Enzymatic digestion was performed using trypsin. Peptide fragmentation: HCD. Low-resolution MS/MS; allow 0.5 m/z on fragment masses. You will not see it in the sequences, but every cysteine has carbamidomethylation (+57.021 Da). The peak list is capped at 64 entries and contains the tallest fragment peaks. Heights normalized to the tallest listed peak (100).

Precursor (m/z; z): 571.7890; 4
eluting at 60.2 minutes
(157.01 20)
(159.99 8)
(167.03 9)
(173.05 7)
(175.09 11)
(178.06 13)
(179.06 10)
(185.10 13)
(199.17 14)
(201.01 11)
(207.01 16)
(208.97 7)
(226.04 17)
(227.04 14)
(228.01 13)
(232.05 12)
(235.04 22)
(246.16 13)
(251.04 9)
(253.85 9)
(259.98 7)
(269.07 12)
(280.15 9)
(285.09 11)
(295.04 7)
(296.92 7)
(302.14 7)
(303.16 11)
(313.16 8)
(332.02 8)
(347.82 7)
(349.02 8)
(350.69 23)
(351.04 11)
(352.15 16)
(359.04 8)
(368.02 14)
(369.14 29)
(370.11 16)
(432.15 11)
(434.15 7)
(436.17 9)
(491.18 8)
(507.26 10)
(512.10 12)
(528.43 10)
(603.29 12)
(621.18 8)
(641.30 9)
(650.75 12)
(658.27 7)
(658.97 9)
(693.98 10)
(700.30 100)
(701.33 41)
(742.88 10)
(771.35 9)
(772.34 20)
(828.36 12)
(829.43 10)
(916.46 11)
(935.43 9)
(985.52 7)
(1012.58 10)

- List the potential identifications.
  AGPAACLCPSLSSALQPPHPPR
Confidence: 0.99

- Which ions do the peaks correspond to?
  157.01  y1-H2O
175.09  y1
208.97  b3-NH3
226.04  b3
269.07  a4
302.14  y5++
350.69  y6++
352.15  y3-NH3
368.02  b5
369.14  y3
434.15  y12+++
603.29  y5
641.30  b7 or y12-H2O++
650.75  y12++
693.98  y13++
700.30  y6
701.33  y6 M+1
742.88  y14++
828.36  y7
1012.58  y9

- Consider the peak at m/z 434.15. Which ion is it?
  That's y12+++ at m/z 434.15, in other words the last 12 residues (LSSALQPPHPPR), charge 3+.

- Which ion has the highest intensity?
  At m/z 700.30 the ion is y6, which denotes the last 6 residues (PPHPPR), charge 1+.

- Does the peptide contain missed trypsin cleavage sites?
  There are none.